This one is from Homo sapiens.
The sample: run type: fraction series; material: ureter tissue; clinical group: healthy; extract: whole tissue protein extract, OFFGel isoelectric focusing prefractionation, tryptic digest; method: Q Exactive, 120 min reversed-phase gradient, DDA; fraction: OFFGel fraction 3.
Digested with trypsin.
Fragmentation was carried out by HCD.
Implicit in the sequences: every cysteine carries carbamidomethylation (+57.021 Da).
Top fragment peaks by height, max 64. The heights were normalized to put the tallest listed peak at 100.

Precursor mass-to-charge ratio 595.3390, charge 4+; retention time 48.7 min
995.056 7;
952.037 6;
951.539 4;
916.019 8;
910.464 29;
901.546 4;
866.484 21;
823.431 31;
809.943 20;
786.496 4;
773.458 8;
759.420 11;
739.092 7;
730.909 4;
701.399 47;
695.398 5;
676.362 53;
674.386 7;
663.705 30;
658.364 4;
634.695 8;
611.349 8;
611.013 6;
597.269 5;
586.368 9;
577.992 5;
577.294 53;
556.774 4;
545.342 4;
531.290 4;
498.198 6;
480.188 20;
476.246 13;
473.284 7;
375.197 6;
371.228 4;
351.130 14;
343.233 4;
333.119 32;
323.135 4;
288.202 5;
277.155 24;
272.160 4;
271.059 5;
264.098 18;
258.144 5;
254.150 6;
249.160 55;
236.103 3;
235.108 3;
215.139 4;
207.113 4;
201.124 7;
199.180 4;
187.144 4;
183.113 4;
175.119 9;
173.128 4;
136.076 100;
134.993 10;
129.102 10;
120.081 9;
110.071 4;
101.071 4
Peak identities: 110.07 -> immonium H, 136.08 -> immonium Y, 173.13 -> internal-LS-28, 175.12 -> y1, 183.11 -> internal-LS-18, 187.14 -> internal-LT-28, 201.12 -> internal-LS, 215.14 -> internal-LT, 249.16 -> a2, 254.15 -> internal-LSA-18, 258.14 -> internal-EK, 272.16 -> internal-LSA, 277.16 -> b2, 371.23 -> internal-LSAV, 545.34 -> y5, 577.99 -> y15^3, 611.01 -> y16^3, 611.35 -> y16^3 13C, 634.70 -> y17^3, 663.71 -> y18^3, 674.39 -> y6, 701.40 -> y19^3, 730.91 -> y12^2, 739.09 -> y20^3, 759.42 -> y13^2, 773.46 -> y7, 809.94 -> y14^2, 866.48 -> y15^2, 901.55 -> y8, 916.02 -> y16^2, 951.54 -> y17^2, 952.04 -> y17^2 13C, 995.06 -> y18^2
Match: YLLSAVLTGHRHEKVEAVLSR
Match probability: 0.99
Modified residues: none | Elemental formula: C106H176N32O30 | Mass error: +1.6 ppm | Matched intensity: 54% | Backbone bonds with an ion: 14 of 20 | Source protein: EMILIN-1 (EMILIN1, Q9Y6C2) | Measured neutral mass: 2377.327 Da